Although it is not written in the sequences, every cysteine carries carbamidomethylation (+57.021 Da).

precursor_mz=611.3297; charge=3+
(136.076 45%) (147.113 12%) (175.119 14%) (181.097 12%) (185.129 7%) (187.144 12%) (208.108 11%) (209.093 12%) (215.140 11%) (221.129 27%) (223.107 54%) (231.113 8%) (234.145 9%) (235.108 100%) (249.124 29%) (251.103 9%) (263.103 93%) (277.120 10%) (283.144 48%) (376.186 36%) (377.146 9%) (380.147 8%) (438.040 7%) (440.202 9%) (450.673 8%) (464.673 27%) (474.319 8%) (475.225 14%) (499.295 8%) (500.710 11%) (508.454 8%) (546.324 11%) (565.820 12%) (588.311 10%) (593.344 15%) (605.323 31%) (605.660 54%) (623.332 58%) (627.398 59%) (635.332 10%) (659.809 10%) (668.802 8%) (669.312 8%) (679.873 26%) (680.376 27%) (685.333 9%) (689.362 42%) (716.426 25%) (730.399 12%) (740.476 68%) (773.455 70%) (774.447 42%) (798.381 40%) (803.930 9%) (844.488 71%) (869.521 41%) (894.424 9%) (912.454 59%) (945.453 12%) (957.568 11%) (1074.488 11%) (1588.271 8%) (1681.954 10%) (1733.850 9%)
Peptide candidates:
#1 QPFTIDNFEIGRPLGK (0.99)
PTMs: none
Theoretical neutral mass: 1830.9628 Da
Intensity explained: 32%
Bond coverage: 9 of 15
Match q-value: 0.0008
From protein: Aurora kinase B (Aurkb, O70126)
Taxon: Mus musculus
Peak annotations: 147.113 = y1, 627.398 = y6, 740.476 = y7, 869.521 = y8, 565.820 = y10^2, 623.332 = y11^2, 679.873 = y12^2, 730.399 = y13^2, 803.930 = y14^2, 208.108 = b2-H2O, 209.093 = b2-NH3, 798.381 = b7-H2O, 945.453 = b8-H2O, 1074.488 = b9-H2O, 605.323 = p-H2O^3, 605.660 = p-NH3^3, 377.146 = internal-DNF, 680.376 = y12^2 iso1

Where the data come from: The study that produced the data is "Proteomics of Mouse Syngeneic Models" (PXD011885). The sample material stems from Mus musculus. The sample was digested using trypsin. The mass spectrometer used was Q Exactive, with HCD as the fragmentation method.